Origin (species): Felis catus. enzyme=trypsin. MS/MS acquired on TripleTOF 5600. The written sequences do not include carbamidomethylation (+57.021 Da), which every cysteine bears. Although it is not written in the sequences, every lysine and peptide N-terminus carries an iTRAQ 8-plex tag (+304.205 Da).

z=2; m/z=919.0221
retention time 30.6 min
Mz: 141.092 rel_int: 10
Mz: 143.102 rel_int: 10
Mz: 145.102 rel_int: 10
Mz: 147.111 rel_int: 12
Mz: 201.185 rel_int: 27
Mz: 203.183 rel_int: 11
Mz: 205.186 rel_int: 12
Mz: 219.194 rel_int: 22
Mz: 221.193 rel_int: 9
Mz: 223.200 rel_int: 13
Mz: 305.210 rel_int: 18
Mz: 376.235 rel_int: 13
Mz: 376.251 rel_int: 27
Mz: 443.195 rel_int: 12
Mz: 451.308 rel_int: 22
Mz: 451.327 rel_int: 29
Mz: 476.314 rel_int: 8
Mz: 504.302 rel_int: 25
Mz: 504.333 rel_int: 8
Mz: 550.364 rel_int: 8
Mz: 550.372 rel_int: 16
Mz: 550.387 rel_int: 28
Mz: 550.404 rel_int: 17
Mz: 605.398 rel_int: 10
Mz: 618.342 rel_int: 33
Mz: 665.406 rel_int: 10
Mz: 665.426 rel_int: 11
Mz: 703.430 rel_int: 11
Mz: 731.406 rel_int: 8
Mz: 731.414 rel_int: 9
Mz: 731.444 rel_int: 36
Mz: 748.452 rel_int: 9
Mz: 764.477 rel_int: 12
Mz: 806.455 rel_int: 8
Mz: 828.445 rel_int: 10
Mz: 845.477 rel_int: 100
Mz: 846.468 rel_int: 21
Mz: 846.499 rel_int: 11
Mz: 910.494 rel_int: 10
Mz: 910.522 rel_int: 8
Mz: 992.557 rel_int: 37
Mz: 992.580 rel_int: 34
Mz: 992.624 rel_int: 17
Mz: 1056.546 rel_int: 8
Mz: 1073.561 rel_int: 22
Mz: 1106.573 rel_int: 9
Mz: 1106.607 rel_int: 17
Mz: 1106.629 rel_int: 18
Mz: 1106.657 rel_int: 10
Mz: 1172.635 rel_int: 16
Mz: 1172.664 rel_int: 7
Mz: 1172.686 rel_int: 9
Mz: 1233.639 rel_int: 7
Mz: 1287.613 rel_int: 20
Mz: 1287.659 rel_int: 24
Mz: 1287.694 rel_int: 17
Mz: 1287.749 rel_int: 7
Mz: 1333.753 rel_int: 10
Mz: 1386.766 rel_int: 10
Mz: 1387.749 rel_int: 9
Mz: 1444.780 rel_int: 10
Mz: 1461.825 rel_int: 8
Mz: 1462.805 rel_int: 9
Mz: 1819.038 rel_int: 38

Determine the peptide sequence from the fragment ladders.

Taking the precursor at m/z 919.0221 with its charge of 2+, we get a neutral mass of 1836.030 Da.

y series (read from the C-terminus; start 19.018, water plus a proton):
y1 451.327: +432.309 = K(+304.21)
y2 550.387: +99.060 = V
y3 665.406: +115.019 = D
y4 764.477: +99.071 = V
y6 992.580: +228.103 = a mass that would fit D + L/I, or E + V, or M + P, or N + N
y7 1106.629: +114.049 = N
y9 1333.753: +227.124 = a mass that would fit A + R, or L/I + N, or Q + V
y10 1461.825: +128.072 = Q
Beyond the last y ion, up to the whole peptide (MH+): 375.21 = A with the terminal +304.21

The b series goes from the N-terminus, and its starting value is a proton (1.007):
b1 376.251: +375.244 = A with the terminal +304.21
b2 504.302: +128.051 = Q
b3 618.342: +114.040 = N
b4 731.444: +113.102 = L/I
b5 845.477: +114.033 = N
b7 1073.561: +228.084 = a mass that would fit M + P, or N + N
b8 1172.635: +99.074 = V
b9 1287.659: +115.024 = D
Between the last b ion and the whole peptide (MH+ - H2O): 531.37 = a mass that would fit K(+304.21) + V

Putting the steps together: AQNLN[gap 228.084]VDVK. This is not a full sequence. Read L as L or I.

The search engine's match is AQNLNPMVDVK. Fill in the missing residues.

PM weighs 228.093, for the gap of 228.084.
Calculated mass 1836.039 Da; observed 1836.030 Da.

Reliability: confident, 99%
Fragment ions: b1 at 376.251, int. PMVD at 443.195, y1 at 451.327, a2 at 476.314, b2 at 504.302, y2 at 550.387, b3 at 618.342, y3 at 665.406, y10²⁺ at 731.406, b4 at 731.444, y4 at 764.477, b5-NH3 at 828.445, b5 at 845.477, precursor-NH3²⁺ at 910.522, y6 at 992.580, b7-NH3 at 1056.546, b7 at 1073.561, y7 at 1106.629, b8 at 1172.635, b9 at 1287.659, y9 at 1333.753, y10-NH3 at 1444.780, y10 at 1461.825